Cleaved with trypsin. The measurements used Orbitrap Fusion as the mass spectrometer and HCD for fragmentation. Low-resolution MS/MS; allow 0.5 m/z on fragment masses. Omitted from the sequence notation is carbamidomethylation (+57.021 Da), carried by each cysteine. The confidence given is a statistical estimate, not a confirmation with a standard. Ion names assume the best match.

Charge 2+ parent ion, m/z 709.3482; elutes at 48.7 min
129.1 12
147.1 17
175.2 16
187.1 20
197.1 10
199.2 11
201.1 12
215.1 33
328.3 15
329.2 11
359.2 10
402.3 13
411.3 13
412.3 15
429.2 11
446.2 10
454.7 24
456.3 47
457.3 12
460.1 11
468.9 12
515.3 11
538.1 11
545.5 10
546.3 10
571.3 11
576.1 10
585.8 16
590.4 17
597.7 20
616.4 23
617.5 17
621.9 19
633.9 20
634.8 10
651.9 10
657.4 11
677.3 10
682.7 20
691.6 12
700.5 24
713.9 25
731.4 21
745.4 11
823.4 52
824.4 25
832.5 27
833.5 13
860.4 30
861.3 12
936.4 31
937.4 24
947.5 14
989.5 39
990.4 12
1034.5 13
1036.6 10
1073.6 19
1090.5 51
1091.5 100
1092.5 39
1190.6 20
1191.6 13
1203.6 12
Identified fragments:
m/z 147.1: y1
m/z 359.2: y3
m/z 456.3: y4
m/z 571.3: y5
m/z 731.4: y6
m/z 860.4: y7
m/z 989.5: y8
m/z 1090.5: y9
m/z 1203.6: y10
m/z 215.1: b2
m/z 328.3: b3
m/z 429.2: b4
m/z 129.1: y1-18
m/z 197.1: b2-18
m/z 411.3: b4-18
m/z 187.1: a2
m/z 700.5: prec-18^2+
m/z 457.3: y4 13C
m/z 861.3: y7 13C
m/z 990.4: y8 13C
Sequence: VDLTEECDPVIK [0.99]
Modifications: only the fixed ones | Calculated monoisotopic mass: 1416.6806 Da | Backbone bonds with an ion: 9 of 11 | Observed mass: 1416.682 Da